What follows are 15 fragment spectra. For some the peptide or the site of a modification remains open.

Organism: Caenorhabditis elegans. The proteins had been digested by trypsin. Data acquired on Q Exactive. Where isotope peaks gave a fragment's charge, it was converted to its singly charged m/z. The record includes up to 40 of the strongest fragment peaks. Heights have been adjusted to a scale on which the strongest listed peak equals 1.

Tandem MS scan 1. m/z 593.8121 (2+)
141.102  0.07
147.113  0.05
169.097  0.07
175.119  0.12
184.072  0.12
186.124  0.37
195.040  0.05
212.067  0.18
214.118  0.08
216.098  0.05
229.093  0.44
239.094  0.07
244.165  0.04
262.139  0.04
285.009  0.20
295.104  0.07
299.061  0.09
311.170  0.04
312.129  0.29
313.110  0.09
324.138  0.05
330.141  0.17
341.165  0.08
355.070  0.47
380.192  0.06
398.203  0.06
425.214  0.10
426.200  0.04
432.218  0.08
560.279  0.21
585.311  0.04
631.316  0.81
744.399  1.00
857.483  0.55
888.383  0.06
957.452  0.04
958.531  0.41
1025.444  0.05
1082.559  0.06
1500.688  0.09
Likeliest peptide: NNTLLAQQER
Certainty: firm, 99%
Molecular formula: C48H83N17O18 | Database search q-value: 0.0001
Explained peaks:
* 744.399 = y6
* 631.316 = y5
* 857.483 = y7
* 229.093 = b2
* 958.531 = y8
* 312.129 = b3-H2O
* 560.279 = y4
* 212.067 = b2-NH3
* 330.141 = b3
* 175.119 = y1
* 425.214 = b4-H2O
* 313.110 = b3-NH3
* 432.218 = y3
* 216.098 = int(NT)
* 426.200 = b4-NH3

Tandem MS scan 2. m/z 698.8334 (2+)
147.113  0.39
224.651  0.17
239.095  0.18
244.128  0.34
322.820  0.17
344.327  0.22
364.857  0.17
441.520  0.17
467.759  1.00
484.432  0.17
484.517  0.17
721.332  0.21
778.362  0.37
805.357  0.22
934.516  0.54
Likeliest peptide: KVEDFADESTQK
Certainty: good, 90%
Molecular formula: C59H93N15O24 | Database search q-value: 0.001
Explained peaks:
* 147.113 = y1
* 778.362 = y7
* 805.357 = b7

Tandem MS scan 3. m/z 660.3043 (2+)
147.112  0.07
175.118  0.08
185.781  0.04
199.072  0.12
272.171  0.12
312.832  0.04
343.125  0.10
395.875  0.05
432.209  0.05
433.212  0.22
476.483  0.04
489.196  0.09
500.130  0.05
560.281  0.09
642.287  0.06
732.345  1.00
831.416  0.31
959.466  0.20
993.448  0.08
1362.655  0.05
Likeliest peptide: SGSEQVAGNMSPR
Certainty: good, 90%
Molecular formula: C51H86N18O21S | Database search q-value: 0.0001
Explained peaks:
* 732.345 = y7
* 831.416 = y8
* 959.466 = y9
* 272.171 = y2
* 343.125 = b4-H2O
* 489.196 = b5
* 175.118 = y1

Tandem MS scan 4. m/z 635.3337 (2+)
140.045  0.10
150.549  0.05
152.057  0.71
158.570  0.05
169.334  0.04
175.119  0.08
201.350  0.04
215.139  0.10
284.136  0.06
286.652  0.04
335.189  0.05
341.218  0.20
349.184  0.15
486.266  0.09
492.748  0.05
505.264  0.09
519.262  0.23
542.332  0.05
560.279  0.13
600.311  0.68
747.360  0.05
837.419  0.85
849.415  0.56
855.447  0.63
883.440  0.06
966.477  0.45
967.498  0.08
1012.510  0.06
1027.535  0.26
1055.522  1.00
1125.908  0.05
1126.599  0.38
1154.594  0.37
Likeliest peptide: RITDNPWTAVP
Certainty: firm, 99%
Molecular formula: C57H88N16O17 | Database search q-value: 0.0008
Explained peaks:
* 1055.522 = b9
* 600.311 = b5
* 855.447 = a7
* 966.477 = b8-H2O
* 1126.599 = a10
* 1154.594 = b10
* 1027.535 = a9
* 519.262 = b9-H2O++
* 349.184 = b6++
* 215.139 = y2
* 486.266 = b4
* 284.136 = int(PW)
* 883.440 = b7
* 492.748 = b8++

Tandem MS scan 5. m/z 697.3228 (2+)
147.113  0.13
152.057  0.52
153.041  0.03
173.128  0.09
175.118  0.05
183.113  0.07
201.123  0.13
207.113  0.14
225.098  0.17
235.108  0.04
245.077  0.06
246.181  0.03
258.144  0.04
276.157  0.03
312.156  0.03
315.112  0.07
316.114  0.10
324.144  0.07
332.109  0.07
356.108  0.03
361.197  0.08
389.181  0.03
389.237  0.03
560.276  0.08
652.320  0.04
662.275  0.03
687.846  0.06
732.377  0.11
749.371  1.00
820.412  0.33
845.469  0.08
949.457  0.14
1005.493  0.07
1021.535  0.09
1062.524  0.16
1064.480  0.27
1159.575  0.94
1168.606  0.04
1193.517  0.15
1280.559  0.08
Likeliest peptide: LSEDEAPYQWR
Certainty: firm, 99%
Molecular formula: C62H88N16O21 | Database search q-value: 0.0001
Explained peaks:
* 749.371 = y5
* 820.412 = y6
* 1064.480 = y8
* 1193.517 = y9
* 949.457 = y7
* 201.123 = b2
* 316.114 = int(DEA)
* 173.128 = a2
* 1280.559 = y10
* 361.197 = y2
* 183.113 = b2-H2O
* 332.109 = int(SED)
* 245.077 = int(ED)
* 175.118 = y1
* 652.320 = y4
* 312.156 = b3-H2O
* 389.181 = int(PYQ)

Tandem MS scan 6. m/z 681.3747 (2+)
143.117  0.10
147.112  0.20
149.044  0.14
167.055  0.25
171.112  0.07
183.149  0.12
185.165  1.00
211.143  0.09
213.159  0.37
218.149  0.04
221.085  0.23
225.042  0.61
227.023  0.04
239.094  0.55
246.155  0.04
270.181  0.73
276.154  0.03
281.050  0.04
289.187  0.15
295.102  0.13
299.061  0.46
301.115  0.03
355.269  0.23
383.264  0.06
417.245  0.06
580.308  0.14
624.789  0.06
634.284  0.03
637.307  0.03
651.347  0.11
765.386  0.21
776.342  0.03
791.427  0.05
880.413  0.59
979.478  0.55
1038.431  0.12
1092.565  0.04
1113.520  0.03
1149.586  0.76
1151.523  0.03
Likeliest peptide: LVGLVDNAYQAAK
Certainty: firm, 99%
Molecular formula: C61H100N16O19 | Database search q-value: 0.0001
Explained peaks:
* 185.165 = a2
* 1149.586 = y11
* 270.181 = b3
* 880.413 = y8
* 979.478 = y9
* 213.159 = b2
* 355.269 = a4
* 765.386 = y7
* 147.112 = y1
* 289.187 = y3
* 580.308 = y5
* 651.347 = y6
* 143.117 = int(GL-CO)
* 171.112 = int(GL)
* 417.245 = y4
* 383.264 = b4
* 218.149 = y2
* 1092.565 = y10
* 301.115 = int(DNA)

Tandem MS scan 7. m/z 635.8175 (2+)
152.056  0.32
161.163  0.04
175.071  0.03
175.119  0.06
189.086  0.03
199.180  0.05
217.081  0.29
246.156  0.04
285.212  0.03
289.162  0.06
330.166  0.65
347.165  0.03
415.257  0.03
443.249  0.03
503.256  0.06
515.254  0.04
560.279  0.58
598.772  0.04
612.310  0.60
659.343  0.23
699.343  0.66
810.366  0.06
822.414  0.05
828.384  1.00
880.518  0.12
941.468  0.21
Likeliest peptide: TDLIESPPENR
Certainty: firm, 99%
Molecular formula: C53H87N15O21 | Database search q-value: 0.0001
Explained peaks:
* 828.384 = y7
* 699.343 = y6
* 330.166 = b3
* 612.310 = y5
* 217.081 = b2
* 941.468 = y8
* 289.162 = y2
* 810.366 = y7-H2O
* 175.119 = y1
* 515.254 = y4
* 189.086 = a2
* 415.257 = a4
* 443.249 = b4

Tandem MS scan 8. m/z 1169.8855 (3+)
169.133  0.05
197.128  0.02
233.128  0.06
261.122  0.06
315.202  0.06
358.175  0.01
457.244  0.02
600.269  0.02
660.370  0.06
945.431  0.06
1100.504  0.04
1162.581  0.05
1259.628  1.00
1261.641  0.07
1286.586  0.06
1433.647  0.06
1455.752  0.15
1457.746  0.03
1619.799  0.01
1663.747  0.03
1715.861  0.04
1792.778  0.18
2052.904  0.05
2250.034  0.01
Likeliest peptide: FSATQALDHEWFTEEPYPVPPEEFPTFPAK
Certainty: good, 90%
Molecular formula: C167H227N35O49 | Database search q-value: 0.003
Explained peaks:
* 1259.628 = y11
* 1792.778 = b15
* 1455.752 = y13
* 945.431 = b16++
* 1433.647 = b12
* 233.128 = int(PY-CO)
* 315.202 = y3
* 261.122 = int(PY)
* 1286.586 = b11
* 660.370 = y6
* 1162.581 = y10
* 2052.904 = b17
* 169.133 = int(PV-CO)
* 1715.861 = y15
* 1100.504 = b10
* 1663.747 = b14
* 457.244 = int(PYPV)
* 197.128 = int(PV)
* 600.269 = int(PPEEF)
* 358.175 = int(PYP)

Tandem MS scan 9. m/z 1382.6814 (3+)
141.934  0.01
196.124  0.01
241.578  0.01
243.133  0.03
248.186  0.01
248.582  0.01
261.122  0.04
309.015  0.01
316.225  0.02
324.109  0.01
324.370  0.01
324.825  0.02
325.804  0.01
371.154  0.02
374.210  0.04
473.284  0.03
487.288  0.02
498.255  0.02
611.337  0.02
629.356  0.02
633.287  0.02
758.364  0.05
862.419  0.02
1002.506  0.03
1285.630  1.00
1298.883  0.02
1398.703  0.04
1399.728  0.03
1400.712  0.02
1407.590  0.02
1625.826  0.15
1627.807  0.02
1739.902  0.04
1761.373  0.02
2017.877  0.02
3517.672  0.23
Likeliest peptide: IEISSVPC(cam)EFVDHFDTSAPYIIGGLLPGEQNMGVVQAR
Certainty: tentative, 60%
Other candidates: something else - tentative, 40%
Explained peaks:
* 1285.630 = y12
* 3517.672 = b32
* 1625.826 = y16
* 1398.703 = y13
* 261.122 = int(PY)
* 374.210 = y3
* 473.284 = y4
* 1002.506 = y9
* 243.133 = b2
* 1627.807 = b30-H2O++
* 629.356 = b6
* 611.337 = b6-H2O
* 487.288 = int(PYII)

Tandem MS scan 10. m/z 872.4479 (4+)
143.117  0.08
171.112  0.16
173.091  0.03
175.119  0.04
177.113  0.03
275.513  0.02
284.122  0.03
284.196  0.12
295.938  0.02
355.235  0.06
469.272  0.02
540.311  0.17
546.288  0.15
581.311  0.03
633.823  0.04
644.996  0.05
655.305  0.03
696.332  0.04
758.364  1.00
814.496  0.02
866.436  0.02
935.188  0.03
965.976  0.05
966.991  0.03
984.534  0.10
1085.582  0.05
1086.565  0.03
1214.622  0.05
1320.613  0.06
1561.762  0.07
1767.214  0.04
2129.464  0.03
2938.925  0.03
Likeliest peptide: AVIANAPSSDAHVQQLEQAVATAETLIPDLEER
Certainty: good, 90%
Molecular formula: C149H244N42O54 | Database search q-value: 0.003
Explained peaks:
* 758.364 = y6
* 540.311 = b6
* 171.112 = b2
* 546.288 = y4
* 284.196 = b3
* 984.534 = y8
* 143.117 = a2
* 355.235 = b4
* 1214.622 = y10
* 1085.582 = y9
* 965.976 = b19++
* 175.119 = y1
* 173.091 = int(AT)
* 469.272 = b5
* 866.436 = b17++

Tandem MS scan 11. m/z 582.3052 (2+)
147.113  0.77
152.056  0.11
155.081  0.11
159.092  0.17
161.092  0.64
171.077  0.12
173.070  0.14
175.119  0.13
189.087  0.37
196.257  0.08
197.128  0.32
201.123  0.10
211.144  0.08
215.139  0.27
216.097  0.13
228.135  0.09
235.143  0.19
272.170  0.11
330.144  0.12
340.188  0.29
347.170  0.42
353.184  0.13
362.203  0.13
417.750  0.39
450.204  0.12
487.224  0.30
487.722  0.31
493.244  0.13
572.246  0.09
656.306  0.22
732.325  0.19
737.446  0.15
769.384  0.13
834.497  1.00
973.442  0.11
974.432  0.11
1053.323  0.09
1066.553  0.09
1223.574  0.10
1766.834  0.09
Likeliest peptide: unknown

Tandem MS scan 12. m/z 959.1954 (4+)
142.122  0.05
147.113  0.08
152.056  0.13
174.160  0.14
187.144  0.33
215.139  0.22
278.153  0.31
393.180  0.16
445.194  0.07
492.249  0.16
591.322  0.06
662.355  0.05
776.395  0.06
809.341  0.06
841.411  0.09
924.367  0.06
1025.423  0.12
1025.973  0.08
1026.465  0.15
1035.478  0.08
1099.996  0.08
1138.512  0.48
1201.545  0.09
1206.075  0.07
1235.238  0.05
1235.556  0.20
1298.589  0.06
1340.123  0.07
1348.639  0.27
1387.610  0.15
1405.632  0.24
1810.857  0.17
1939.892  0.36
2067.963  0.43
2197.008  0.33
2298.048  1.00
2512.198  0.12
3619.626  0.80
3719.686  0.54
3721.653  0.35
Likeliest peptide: ITDDLEAHQDPSTLTEQEEQRVC(cam)YAQNAVVDMK
Certainty: firm, 99%
Molecular formula: C159H253N45O61S2 | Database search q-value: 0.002
Explained peaks:
* 2298.048 = y19
* 3619.626 = y31
* 1138.512 = b10
* 2067.963 = y17
* 1939.892 = y16
* 187.144 = a2
* 2197.008 = y18
* 278.153 = y2
* 1348.639 = y23++
* 1405.632 = b13-H2O
* 215.139 = b2
* 1235.556 = b11
* 1810.857 = y15
* 492.249 = y4
* 393.180 = y3
* 2512.198 = y21
* 841.411 = y14++
* 147.113 = y1
* 1025.973 = y17-NH3++
* 1206.075 = y20++
* 445.194 = b4
* 1340.123 = y23-NH3++
* 1298.589 = y11
* 591.322 = y5
* 776.395 = y7
* 662.355 = y6

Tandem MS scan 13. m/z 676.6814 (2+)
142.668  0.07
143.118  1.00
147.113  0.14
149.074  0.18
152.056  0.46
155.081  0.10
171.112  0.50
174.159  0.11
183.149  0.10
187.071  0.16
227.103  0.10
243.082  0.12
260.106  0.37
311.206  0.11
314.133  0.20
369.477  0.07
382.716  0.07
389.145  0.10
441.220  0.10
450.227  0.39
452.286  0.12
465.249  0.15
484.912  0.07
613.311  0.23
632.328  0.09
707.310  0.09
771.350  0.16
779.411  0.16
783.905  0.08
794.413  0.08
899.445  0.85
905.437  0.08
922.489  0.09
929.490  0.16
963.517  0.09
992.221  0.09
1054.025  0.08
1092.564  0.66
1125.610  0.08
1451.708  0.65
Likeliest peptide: no peptide assigned

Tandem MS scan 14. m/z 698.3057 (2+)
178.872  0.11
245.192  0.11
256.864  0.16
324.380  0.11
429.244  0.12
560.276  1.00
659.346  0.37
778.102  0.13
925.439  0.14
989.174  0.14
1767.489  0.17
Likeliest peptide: no reliable match

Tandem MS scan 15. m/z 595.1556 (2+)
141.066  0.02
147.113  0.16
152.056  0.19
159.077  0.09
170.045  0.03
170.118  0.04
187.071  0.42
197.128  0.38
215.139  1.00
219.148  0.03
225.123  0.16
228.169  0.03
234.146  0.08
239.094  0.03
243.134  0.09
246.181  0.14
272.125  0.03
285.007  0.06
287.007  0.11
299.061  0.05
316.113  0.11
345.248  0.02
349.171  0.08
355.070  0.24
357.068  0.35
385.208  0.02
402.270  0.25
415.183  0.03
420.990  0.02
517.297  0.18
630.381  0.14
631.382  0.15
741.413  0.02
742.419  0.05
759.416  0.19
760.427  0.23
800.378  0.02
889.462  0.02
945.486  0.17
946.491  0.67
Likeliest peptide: none found